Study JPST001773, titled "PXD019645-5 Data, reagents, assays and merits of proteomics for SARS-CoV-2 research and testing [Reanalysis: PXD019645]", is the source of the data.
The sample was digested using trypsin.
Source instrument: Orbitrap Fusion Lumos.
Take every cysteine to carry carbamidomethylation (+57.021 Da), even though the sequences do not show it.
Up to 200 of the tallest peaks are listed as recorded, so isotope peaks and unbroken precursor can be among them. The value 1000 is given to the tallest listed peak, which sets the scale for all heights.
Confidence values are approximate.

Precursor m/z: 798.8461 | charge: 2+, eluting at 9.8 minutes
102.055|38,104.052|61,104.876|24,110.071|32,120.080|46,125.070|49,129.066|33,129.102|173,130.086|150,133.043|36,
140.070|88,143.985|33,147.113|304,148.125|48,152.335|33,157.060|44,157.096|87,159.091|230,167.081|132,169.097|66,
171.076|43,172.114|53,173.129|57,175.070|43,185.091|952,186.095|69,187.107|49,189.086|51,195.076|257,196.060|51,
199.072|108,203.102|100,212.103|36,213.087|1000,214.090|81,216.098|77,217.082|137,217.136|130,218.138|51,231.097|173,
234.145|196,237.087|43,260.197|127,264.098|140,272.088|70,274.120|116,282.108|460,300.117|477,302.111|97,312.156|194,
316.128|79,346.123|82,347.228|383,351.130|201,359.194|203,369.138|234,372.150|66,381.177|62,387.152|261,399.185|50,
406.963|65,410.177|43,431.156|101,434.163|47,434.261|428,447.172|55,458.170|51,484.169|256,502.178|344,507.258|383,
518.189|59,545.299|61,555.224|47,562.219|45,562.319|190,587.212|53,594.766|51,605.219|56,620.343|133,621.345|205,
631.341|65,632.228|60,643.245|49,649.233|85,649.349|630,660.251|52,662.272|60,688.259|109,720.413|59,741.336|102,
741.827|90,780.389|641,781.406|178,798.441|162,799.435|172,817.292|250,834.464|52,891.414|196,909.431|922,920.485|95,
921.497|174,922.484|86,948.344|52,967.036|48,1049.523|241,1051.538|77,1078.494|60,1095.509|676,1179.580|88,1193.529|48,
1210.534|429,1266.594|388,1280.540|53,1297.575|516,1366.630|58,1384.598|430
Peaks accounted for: E immonium 102.055 | M immonium 104.052 | y1-H2O+ 129.102 | y1-NH3+ 130.086 | y1+ 147.113 | int. SS-H2O 157.060 | W immonium 159.091 | int. SS 175.070 | a2+ 185.091 | a2+ M+1 186.095 | b2-H2O+ 195.076 | b2+ 213.087 | b2+ M+1 214.090 | int. SQ 216.098 | y2+ 260.197 | int. DW-CO 274.120 | b3-H2O+ 282.108 | b3+ 300.117 | int. DW 302.111 | int. WE 316.128 | y3+ 347.228 | b4-H2O+ 369.138 | b4+ 387.152 | int. DWE 431.156 | y4+ 434.261 | int. WEM 447.172 | b5-H2O+ 484.169 | b5+ 502.178 | int. SDWE 518.189 | y5-NH3+ 545.299 | y5+ 562.319 | y6-H2O+ 631.341 | y6+ 649.349 | b6+ 688.259 | y13++ 741.336 | y7+ 780.389 | b7+ 817.292 | y8-H2O+ 891.414 | y8+ 909.431 | b8+ 948.344 | y9-NH3+ 1078.494 | y9+ 1095.509 | y10-NH3+ 1193.529 | y10+ 1210.534 | y11-NH3+ 1280.540 | y11+ 1297.575 | y12+ 1384.598
Call: DPSSDWEMSQSSIK
Assignment confidence: secure
Alternative assignments: none found
PTMs: none
Calculated mass: 1595.6774 Da
Share of listed intensity explained: 66%
Bond coverage: 13 of 13
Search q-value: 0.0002
Measured neutral mass: 1595.678 Da